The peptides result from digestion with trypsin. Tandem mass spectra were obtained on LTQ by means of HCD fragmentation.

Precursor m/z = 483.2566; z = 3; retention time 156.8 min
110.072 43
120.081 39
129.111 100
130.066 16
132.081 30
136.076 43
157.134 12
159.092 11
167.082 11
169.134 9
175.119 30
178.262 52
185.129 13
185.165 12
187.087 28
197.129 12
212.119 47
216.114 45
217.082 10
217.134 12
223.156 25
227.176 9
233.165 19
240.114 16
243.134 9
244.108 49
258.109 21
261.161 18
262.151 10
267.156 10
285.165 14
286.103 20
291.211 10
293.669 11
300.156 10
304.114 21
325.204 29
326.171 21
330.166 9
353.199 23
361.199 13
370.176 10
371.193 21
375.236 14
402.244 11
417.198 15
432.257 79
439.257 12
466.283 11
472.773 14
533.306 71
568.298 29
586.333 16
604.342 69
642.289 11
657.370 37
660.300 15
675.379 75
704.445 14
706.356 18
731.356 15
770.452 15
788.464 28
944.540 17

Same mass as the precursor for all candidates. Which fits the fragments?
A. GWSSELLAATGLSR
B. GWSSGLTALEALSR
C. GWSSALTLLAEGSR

Selected: A, GWSSELLAATGLSR.

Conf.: confident, 99%
Fragment ions: 175.119 y1, 262.151 y2, 375.236 y3, 432.257 y4, 533.306 y5, 267.156 y5++, 604.342 y6, 675.379 y7, 788.464 y8, 244.108 b2, 660.300 b6, 586.333 y6-H2O, 293.669 y6-H2O++, 657.370 y7-H2O, 770.452 y8-H2O, 642.289 b6-H2O, 216.114 a2, 286.103 int SSE-H2O, 304.114 int SSE, 330.166 int SEL, 417.198 int SSEL, 159.092 immonium W